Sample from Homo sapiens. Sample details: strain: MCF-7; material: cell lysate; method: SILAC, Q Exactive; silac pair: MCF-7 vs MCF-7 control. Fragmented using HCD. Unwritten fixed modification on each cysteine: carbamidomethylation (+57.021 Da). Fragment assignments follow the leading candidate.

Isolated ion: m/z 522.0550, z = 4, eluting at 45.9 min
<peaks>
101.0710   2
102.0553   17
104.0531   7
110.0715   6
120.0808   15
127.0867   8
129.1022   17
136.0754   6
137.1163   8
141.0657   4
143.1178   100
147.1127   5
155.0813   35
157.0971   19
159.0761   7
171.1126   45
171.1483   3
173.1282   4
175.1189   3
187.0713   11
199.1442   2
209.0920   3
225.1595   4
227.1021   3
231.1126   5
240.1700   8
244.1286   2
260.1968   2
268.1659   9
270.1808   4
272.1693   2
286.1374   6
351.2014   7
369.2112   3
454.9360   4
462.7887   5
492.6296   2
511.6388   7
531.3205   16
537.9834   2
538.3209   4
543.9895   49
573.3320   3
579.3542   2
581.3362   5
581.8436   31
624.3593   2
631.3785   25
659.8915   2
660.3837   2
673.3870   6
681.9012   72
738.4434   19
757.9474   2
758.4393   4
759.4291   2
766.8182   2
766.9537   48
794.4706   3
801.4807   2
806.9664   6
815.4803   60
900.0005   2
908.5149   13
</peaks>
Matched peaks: y1+ = 175.12, y2+ = 272.17, y8++ = 462.79, y9++ = 531.32, y10++ = 581.84, y11++ = 631.38, y12++ = 681.90, y12+++ = 454.94, y13++ = 738.44, y13+++ = 492.63, y14++ = 766.95, y14+++ = 511.64, y15++ = 815.48, y15+++ = 543.99, y17++ = 908.51, b2+ = 171.11, b3+ = 270.18, y5-NH3+ = 624.36, y10-NH3++ = 573.33, y14-H2O++ = 757.95, y14-NH3++ = 758.44, y15-NH3++ = 806.97, y17-NH3++ = 900.00, a2+ = 143.12, internal-PG-CO = 127.09, internal-VG-CO = 129.10, internal-PG = 155.08, internal-VG = 157.10, internal-GE-CO = 159.08, internal-VV-CO = 171.15, internal-GE = 187.07, internal-VV = 199.14, internal-EP-H2O = 209.09, internal-EP = 227.10, internal-PGI = 268.17, internal-VGE = 286.14, internal-PGIT = 369.21, imm. E = 102.06, imm. H = 110.07
Ranked matches:
- AVVGEPGITVTHLAVNRVPR: high, 99%
Mods: none | Elemental formula: C92H157N29O26 | Monoisotopic mass: 2084.1855 Da | Error: +2.6 ppm | Intensity explained: 86% | Protein's organism: Homo sapiens | Measured neutral mass: 2084.191 Da | Order taken from the database: A1-V2, G4-E5, L13-V18